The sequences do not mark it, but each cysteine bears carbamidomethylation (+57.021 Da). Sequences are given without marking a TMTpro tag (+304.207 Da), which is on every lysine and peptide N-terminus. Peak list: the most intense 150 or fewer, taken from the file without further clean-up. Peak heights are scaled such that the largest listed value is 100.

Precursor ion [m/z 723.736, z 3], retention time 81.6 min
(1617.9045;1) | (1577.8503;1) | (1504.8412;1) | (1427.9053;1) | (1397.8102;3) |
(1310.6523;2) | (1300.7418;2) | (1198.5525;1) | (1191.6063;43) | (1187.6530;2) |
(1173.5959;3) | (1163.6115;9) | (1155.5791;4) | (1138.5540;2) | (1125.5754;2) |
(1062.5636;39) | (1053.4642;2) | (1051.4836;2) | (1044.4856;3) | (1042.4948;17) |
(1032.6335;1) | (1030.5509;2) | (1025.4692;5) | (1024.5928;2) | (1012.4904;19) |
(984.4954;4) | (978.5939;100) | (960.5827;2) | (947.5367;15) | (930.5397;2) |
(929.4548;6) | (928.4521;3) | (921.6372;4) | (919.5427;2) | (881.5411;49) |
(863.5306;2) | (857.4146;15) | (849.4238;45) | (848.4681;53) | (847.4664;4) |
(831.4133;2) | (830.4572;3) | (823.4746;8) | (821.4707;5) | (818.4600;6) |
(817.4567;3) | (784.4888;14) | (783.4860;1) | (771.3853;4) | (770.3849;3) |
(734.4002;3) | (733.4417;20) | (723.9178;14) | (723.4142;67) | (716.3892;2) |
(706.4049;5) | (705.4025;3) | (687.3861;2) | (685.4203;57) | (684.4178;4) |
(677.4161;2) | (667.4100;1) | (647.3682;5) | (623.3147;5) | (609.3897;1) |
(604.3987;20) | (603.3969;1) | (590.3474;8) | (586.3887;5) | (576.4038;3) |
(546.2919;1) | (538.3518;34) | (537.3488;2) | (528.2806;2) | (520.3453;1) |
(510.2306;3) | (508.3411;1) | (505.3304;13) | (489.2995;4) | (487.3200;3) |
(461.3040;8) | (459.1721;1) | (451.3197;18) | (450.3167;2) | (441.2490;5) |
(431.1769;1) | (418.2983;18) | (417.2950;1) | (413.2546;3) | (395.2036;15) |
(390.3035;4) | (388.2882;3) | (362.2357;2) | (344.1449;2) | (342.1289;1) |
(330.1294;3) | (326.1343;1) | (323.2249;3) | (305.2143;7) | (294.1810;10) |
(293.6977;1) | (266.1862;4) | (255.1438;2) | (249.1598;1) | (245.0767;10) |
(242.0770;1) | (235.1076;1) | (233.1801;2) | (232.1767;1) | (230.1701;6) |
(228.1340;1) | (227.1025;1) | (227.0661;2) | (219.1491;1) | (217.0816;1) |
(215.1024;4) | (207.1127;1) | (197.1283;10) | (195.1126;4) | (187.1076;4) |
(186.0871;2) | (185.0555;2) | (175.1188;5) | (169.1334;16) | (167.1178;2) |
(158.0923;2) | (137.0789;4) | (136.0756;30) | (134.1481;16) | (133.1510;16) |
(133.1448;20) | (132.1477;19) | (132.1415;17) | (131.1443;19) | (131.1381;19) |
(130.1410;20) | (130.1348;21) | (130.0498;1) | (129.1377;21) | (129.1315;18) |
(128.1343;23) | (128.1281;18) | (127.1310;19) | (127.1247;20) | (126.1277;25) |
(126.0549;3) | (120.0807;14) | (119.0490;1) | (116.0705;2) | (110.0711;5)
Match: ISVEDVDEPPVFSK
Probability correct: 99%
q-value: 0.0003
Source protein: Cadherin 9 (Cdh9, A0ABK0LDS0)
Position in protein: 390-403
Order taken from the database: none
Interpreted peaks:
F immonium	120.0807
tag reporter	126.1277
tag reporter	127.1247
tag reporter	127.1310
tag reporter	128.1281
tag reporter	128.1343
tag reporter	129.1315
tag reporter	129.1377
tag reporter	130.1348
tag reporter	130.1410
tag reporter	131.1381
tag reporter	131.1443
tag reporter	132.1415
tag reporter	132.1477
tag reporter	133.1448
tag reporter	133.1510
tag reporter	134.1481
PP-CO internal	167.1178
PV-CO internal	169.1334
SV internal	187.1076
PP internal	195.1126
PV internal	197.1283
FS-CO internal	207.1127
DV internal	215.1024
ED-CO internal	217.0816
ED-H2O internal	227.0661
EP internal	227.1025
FS internal	235.1076
ED internal	245.0767
PPV internal	294.1810
cleaved tag	305.2143
VED-H2O internal	326.1343
DVD internal	330.1294
DEP internal	342.1289
VED internal	344.1449
a1	390.3035
b1	418.2983
SVED internal	431.1769
PPVF internal	441.2490
y1	451.3197
EDVD internal	459.1721
b2-H2O	487.3200
b2	505.3304
y2-H2O	520.3453
PPVFS internal	528.2806
y2	538.3518
a3	576.4038
b3-H2O	586.3887
b3	604.3987
y3-H2O	667.4100
y3	685.4203
b4	733.4417
y4	784.4888
b5-H2O	830.4572
b5	848.4681
y5-H2O	863.5306
y5	881.5411
a6	919.5427
b6	947.5367
y6-H2O	960.5827
y6	978.5939
b7	1062.5636
a8	1163.6115
b8-H2O	1173.5959
b8	1191.6063

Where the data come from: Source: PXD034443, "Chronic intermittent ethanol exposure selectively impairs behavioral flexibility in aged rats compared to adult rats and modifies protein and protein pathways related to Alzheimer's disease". Biological source: Rattus norvegicus. Digestion of the proteins employed trypsin. Instrument of acquisition: Q Exactive HF.